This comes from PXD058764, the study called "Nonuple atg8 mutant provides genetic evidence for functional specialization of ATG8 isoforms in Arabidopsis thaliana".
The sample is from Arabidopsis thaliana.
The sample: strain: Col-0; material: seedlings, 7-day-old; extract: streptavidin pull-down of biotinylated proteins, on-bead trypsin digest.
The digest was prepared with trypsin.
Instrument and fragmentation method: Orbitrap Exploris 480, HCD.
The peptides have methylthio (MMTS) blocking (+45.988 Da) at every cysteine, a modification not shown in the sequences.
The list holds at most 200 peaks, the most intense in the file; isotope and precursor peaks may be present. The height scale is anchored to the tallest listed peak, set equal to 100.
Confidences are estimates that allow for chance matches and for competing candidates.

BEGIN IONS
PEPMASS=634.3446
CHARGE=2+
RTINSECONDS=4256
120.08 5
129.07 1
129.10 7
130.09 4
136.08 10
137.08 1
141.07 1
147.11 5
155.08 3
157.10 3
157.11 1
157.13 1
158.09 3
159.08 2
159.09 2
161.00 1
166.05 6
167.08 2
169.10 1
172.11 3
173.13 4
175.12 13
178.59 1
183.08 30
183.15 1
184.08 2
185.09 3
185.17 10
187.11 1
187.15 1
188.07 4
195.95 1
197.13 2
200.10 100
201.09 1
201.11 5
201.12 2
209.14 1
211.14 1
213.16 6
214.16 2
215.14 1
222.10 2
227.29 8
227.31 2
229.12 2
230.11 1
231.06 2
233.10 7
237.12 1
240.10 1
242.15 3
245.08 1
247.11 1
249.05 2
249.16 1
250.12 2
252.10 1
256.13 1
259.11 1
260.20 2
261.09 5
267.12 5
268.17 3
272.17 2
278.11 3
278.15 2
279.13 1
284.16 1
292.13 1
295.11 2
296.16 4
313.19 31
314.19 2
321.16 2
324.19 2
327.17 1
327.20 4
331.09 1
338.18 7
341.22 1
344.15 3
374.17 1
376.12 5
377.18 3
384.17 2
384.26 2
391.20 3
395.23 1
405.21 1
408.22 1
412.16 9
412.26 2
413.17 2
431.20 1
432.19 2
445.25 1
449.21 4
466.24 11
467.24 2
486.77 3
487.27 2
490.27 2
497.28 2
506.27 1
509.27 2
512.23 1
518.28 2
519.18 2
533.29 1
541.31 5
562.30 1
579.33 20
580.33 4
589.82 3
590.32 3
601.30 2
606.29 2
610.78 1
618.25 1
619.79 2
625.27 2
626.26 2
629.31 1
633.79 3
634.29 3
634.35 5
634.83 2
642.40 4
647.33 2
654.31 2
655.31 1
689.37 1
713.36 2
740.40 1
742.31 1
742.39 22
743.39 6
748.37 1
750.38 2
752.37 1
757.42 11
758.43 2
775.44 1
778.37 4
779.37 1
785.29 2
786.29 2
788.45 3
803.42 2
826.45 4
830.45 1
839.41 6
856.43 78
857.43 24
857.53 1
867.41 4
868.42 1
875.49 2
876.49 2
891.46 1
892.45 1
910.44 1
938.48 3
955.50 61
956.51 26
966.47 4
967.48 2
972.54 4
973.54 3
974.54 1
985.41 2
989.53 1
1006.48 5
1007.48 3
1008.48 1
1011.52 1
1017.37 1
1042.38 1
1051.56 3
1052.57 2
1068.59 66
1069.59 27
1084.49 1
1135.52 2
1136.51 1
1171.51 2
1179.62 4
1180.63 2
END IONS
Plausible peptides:
#1 AQLVNYIQYR, 0.99
Molecular formula: C58H90N16O16; Matched intensity: 68%; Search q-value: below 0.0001; Stretches of unproven order: A1-Q2
Peak identities:
136.08 → imm Y
137.08 → imm Y isotope
157.11 → y1-H2O
158.09 → y1-NH3
172.11 → a2
175.12 → y1
183.08 → b2-NH3
184.08 → b2-NH3 isotope
185.17 → int. LV-CO
200.10 → b2
201.11 → b2 isotope
213.16 → int. LV
214.16 → int. QL-CO
242.15 → int. QL
250.12 → int. NY-CO
278.11 → int. NY
292.13 → int. QY
296.16 → b3-NH3
313.19 → b3
314.19 → b3 isotope
321.16 → y2-NH3
327.20 → int. LVN
338.18 → y2
341.22 → int. QLV
377.18 → int. VNY
384.26 → a4
391.20 → int. NYI
395.23 → b4-NH3
405.21 → int. YIQ
412.26 → b4
449.21 → y3-NH3
466.24 → y3
467.24 → y3 isotope
490.27 → int. LVNY
509.27 → b5-NH3
562.30 → y4-NH3
579.33 → y4
580.33 → y4 isotope
634.35 → prec^2+
742.39 → y5
743.39 → y5 isotope
839.41 → y6-NH3
856.43 → y6
857.43 → y6 isotope
938.48 → y7-NH3
955.50 → y7
956.51 → y7 isotope
1051.56 → y8-NH3
1052.57 → y8-NH3 isotope
1068.59 → y8
1069.59 → y8 isotope
1179.62 → y9-NH3
1180.63 → y9-NH3 isotope